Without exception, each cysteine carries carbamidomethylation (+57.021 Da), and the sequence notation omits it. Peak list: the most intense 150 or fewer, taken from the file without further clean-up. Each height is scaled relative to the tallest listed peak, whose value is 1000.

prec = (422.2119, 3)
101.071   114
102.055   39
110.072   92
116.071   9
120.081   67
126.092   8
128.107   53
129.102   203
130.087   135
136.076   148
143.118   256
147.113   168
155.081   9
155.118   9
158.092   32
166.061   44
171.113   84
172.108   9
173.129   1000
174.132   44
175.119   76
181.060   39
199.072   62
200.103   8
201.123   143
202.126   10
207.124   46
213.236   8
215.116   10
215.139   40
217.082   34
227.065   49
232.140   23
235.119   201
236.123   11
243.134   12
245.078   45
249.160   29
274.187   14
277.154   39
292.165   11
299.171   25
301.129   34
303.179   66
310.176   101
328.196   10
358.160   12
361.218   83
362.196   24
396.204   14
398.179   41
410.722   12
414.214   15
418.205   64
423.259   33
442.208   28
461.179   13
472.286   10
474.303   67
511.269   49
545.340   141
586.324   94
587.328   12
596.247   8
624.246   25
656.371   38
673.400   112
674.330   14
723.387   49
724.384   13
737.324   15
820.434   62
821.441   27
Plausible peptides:
1. SLEDPHYLYK (confident)
Monoisotopic mass: 1263.6136 Da; Precursor mass error: +0.3 ppm; Matched intensity: 64%; Precursor neutral mass: 1263.614 Da; Stretches of unproven order: S1-L2, E3-D4, Y7-L8
Explained peaks: 102.06 [immonium E], 110.07 [immonium H], 129.10 [y1-H2O], 130.09 [y1-NH3], 136.08 [immonium Y], 147.11 [y1], 173.13 [a2], 174.13 [a2 isotope], 201.12 [b2], 202.13 [b2 isotope], 207.12 [int PH-CO], 215.14 [int LE-CO], 217.08 [int ED-CO], 227.07 [int ED-H2O], 235.12 [int PH], 236.12 [int PH isotope], 243.13 [int LE], 245.08 [int ED], 249.16 [int YL-CO], 277.15 [int YL], 292.17 [y2-H2O], 301.13 [int HY], 310.18 [y2], 358.16 [int LED], 362.20 [y5++], 398.18 [int PHY], 410.72 [y6++], 414.21 [int HYL], 511.27 [int PHYL], 586.32 [y4], 587.33 [y4 isotope], 674.33 [int PHYLY], 723.39 [y5], 724.38 [y5 isotope], 820.43 [y6], 821.44 [y6 isotope]

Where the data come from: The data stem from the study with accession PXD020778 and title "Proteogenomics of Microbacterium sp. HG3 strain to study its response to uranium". The origin of the sample is Microbacterium sp. Sample conditions: strain: HG3. Digest: trypsin. The instrument used was Q Exactive HF.